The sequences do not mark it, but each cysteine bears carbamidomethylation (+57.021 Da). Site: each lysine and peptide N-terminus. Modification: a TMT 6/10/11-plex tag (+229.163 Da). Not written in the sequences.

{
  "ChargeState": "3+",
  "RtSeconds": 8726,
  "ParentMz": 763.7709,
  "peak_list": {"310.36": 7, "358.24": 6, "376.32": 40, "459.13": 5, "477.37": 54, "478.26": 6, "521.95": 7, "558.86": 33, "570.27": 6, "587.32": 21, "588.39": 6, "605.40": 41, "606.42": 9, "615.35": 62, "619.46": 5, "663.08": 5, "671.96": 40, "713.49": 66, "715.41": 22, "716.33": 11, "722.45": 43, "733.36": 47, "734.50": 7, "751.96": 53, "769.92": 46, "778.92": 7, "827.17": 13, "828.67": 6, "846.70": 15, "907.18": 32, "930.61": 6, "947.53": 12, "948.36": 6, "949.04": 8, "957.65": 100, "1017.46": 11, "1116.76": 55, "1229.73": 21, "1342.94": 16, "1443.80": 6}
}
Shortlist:
1) SLLDDDEVILTLQQTK, 99%
Mods: only the fixed ones; Molecular formula: C95[13C]8H175N21[15N]2O34; Mass error: +1.2 ppm; Backbone bonds with an ion: 9 of 15; Taxon: Paratrimastix pyriformis; Precursor neutral mass: 2288.291 Da
Peak annotations:
  376.32 y1+
  477.37 y2+
  605.40 y3+
  733.36 y4+
  846.70 y5+
  947.53 y6+
  1017.46 b7+
  1116.76 b8+
  558.86 b8++
  1229.73 b9+
  615.35 b9++
  1342.94 b10+
  671.96 b10++
  1443.80 b11+
  722.45 b11++
  778.92 b12++
  907.18 b14++
  957.65 b15++
  715.41 y4-H2O+
  828.67 y5-H2O+
  663.08 b10-H2O++
  713.49 b11-H2O++
  769.92 b12-H2O++
  587.32 y8++ or y3-H2O+
  478.26 y2+ M+1
  606.42 y3+ M+1
  716.33 y4-H2O+ M+1
  734.50 y4+ M+1
  948.36 y6+ M+1

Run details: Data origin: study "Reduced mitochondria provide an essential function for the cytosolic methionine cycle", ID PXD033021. Species sampled: Paratrimastix pyriformis. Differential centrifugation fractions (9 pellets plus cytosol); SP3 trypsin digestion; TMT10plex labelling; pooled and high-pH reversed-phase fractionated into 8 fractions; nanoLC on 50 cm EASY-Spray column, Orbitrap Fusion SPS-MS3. The sample was digested using trypsin. Instrument: Orbitrap Fusion, CID. The fragment scans are low resolution (about ±0.5 m/z).